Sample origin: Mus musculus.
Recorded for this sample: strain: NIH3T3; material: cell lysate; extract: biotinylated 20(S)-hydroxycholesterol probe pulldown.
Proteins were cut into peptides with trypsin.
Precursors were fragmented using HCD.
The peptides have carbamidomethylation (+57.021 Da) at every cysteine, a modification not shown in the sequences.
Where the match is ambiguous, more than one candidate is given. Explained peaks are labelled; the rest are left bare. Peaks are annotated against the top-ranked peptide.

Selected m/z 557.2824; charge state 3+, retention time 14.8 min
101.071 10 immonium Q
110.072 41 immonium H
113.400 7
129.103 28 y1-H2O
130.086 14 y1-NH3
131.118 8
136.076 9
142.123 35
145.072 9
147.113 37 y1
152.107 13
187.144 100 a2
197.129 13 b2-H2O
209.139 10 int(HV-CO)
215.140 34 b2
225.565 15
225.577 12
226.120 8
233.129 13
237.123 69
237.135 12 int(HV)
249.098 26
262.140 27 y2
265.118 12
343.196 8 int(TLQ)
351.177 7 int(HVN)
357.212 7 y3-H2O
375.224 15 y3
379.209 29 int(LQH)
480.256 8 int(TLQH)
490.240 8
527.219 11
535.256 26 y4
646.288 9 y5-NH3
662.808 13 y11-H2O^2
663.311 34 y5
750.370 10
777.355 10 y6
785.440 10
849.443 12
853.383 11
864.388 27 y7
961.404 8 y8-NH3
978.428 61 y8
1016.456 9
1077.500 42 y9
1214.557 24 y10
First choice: LTLQHVNSNQCLDK [very strong, 99%]
Theoretical neutral mass: 1668.8254 Da
Share of listed intensity explained: 68%
Bond coverage: 11 of 13
Source protein: Polypeptide N-acetylgalactosaminyltransferase 1 (Galnt1, O08912)
Neutral mass: 1668.825 Da